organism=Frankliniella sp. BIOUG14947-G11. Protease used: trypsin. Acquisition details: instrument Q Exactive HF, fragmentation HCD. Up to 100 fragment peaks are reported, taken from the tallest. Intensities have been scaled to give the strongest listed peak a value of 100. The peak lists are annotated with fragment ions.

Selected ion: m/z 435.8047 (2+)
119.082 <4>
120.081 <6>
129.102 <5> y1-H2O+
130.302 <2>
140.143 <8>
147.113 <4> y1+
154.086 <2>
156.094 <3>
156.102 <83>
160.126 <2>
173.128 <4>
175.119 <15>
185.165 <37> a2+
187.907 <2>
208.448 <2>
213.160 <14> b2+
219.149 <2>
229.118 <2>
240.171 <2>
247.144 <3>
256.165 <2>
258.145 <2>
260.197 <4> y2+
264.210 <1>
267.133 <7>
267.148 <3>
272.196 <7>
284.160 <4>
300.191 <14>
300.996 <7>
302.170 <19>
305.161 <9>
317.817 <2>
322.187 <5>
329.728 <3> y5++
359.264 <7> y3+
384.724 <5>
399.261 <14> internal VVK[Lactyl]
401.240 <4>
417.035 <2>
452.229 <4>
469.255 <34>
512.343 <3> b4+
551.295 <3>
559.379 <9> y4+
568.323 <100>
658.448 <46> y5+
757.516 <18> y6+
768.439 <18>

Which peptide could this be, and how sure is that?
1) IVVK[Lactyl]VLK, probability 0.90

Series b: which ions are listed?
b2 and b4.

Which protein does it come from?
Large ribosomal subunit protein eL34 (LOC113211179, A0A6J1SWL9, Frankliniella occidentalis), residues 100 to 106; it is shared, with other genes numbering 1.